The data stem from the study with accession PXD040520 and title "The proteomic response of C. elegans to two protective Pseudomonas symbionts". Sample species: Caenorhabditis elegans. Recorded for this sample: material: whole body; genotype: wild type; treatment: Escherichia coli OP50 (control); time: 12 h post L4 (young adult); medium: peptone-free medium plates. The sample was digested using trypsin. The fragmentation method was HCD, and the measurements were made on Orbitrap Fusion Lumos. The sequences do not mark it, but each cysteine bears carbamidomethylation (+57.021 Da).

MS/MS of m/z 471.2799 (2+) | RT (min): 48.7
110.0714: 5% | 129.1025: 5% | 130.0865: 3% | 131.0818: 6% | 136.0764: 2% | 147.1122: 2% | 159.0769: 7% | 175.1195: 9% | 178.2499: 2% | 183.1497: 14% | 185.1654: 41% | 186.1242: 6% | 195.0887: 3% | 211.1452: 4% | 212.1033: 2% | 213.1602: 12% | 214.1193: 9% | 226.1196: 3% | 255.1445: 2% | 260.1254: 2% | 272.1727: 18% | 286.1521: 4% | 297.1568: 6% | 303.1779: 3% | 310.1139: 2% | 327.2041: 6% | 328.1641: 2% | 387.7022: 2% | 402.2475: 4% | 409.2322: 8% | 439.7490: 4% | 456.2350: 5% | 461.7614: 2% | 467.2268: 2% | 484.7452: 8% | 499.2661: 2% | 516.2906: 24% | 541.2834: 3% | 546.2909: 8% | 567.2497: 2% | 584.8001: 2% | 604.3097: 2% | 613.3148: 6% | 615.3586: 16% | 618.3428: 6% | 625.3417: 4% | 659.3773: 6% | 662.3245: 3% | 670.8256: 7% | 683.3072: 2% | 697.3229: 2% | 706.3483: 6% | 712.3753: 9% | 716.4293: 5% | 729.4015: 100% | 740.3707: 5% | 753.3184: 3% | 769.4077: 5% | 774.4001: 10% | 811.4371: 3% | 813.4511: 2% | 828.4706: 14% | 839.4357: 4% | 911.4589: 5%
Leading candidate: LVNVNVQR - very strong
Modified residues: none
Formula: C40H72N14O12
Error: -0.2 ppm
Intensity explained: 55%
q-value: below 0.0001
Protein's organism: Caenorhabditis elegans
Measured neutral mass: 940.545 Da
Peak annotations:
110.0714: 5% "?" | 129.1025: 5% "?" | 130.0865: 3% "?" | 131.0818: 6% "?" | 136.0764: 2% "?" | 147.1122: 2% "?" | 159.0769: 7% "?" | 175.1195: 9% "y1" | 178.2499: 2% "?" | 183.1497: 14% "?" | 185.1654: 41% "a2" | 186.1242: 6% "int. VN-28" | 195.0887: 3% "?" | 211.1452: 4% "?" | 212.1033: 2% "?" | 213.1602: 12% "b2" | 214.1193: 9% "int. VN" | 226.1196: 3% "?" | 255.1445: 2% "?" | 260.1254: 2% "?" | 272.1727: 18% "?" | 286.1521: 4% "y2-17" | 297.1568: 6% "?" | 303.1779: 3% "y2" | 310.1139: 2% "?" | 327.2041: 6% "b3" | 328.1641: 2% "int. NVN" | 387.7022: 2% "?" | 402.2475: 4% "y3" | 409.2322: 8% "?" | 439.7490: 4% "?" | 456.2350: 5% "?" | 461.7614: 2% "?" | 467.2268: 2% "?" | 484.7452: 8% "?" | 499.2661: 2% "y4-17" | 516.2906: 24% "y4" | 541.2834: 3% "?" | 546.2909: 8% "?" | 567.2497: 2% "?" | 584.8001: 2% "?" | 604.3097: 2% "?" | 613.3148: 6% "?" | 615.3586: 16% "y5" | 618.3428: 6% "?" | 625.3417: 4% "?" | 659.3773: 6% "?" | 662.3245: 3% "?" | 670.8256: 7% "?" | 683.3072: 2% "?" | 697.3229: 2% "?" | 706.3483: 6% "?" | 712.3753: 9% "y6-17" | 716.4293: 5% "?" | 729.4015: 100% "y6" | 740.3707: 5% "?" | 753.3184: 3% "?" | 769.4077: 5% "?" | 774.4001: 10% "?" | 811.4371: 3% "y7-17" | 813.4511: 2% "?" | 828.4706: 14% "y7" | 839.4357: 4% "?" | 911.4589: 5% "?"